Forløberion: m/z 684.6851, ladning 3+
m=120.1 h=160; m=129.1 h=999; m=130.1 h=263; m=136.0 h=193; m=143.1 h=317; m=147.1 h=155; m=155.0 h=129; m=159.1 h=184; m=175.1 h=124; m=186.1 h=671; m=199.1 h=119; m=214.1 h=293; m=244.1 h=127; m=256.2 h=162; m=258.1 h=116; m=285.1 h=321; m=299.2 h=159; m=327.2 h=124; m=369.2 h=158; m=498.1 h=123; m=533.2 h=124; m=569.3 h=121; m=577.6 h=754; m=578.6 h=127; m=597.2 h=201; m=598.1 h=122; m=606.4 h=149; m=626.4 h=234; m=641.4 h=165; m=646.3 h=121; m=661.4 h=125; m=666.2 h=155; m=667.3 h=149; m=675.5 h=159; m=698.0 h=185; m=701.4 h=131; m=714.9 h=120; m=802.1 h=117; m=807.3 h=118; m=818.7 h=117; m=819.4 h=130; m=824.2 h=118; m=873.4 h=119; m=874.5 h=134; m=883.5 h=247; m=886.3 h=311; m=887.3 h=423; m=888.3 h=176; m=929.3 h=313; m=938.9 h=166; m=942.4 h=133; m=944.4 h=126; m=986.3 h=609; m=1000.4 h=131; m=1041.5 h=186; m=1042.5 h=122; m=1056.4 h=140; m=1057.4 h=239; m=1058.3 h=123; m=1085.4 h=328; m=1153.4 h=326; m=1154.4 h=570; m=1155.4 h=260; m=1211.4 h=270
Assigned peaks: 159.1 (b(2)) | 175.1 (y(1)) | 299.2 (y(4)++) | 369.2 (y(2)) | 498.1 (y(3)) | 577.6 (y(9)++) | 597.2 (y(4)) | 641.4 (y(10)++) | 698.0 (y(11)++) | 807.3 (y(6)-NH3) | 824.2 (y(6)) | 883.5 (y(14)++) | 1153.4 (y(9))
Best candidate: ASQEEILKAEENIVEH(cam)R (0.90)
Modifications: carbamidomethylation on H16; Molecular formula: C86H142N26O32; Precursor mass error: +2.5 ppm; Matched intensity: 20%; Bond coverage: 10 of 16; Protein match: Uncharacterized protein (A0A913XQA7); Protein positions: 1152-1168

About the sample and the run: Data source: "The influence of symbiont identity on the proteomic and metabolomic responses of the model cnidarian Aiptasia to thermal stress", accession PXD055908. Species sampled: Exaiptasia diaphana. The study asks how the identity of the dinoflagellate symbiont (native Breviolum minutum versus non-native Symbiodinium microadriaticum or Durusdinium trenchii) shapes the host proteome and metabolome response of the anemone Aiptasia to heat stress. Inoculated anemones were kept at control temperature or ramped to 32 °C, with 5 replicate jars per symbiont and temperature, and the host fraction was analysed. Sample conditions: material: host tissue fraction (symbionts removed). Protease for the digest: trypsin. Instrument: Orbitrap Fusion Lumos (fragmentation by HCD). Fragment m/z values are accurate only to about 0.5.